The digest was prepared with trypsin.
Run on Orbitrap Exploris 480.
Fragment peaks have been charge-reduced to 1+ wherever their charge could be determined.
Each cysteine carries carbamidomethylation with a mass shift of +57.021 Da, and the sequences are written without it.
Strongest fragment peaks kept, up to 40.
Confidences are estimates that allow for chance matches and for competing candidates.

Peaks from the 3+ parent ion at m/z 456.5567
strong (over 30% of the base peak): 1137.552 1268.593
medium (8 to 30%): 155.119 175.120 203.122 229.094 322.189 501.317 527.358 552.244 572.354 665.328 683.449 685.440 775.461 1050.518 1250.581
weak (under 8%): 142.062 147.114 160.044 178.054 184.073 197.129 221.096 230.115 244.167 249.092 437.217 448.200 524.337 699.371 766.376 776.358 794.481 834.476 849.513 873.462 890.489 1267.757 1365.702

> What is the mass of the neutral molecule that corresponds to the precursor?
Using (m/z − 1.00728) × 3, the mass is 1366.648 Da.

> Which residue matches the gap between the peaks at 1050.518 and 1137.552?
The separation is 87.034, consistent with serine (S) at residue mass 87.032.

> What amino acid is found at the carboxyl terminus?
R, arginine.

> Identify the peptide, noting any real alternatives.
VMSCDSFPIRR - confident, 99%

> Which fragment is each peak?
175.120 y1
775.461 y6
890.489 y7
1050.518 y8
1137.552 y9
1268.593 y10
524.337 y4-NH3
873.462 y7-NH3
1250.581 y10-H2O
203.122 a2

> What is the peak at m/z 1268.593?
At m/z 1268.593: y10, corresponding to the last 10 residues (MSCDSFPIRR), charge 1+.

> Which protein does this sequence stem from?
Zinc finger CCCH-type antiviral protein 1 (ZC3HAV1, Q7Z2W4), residues 578 to 588.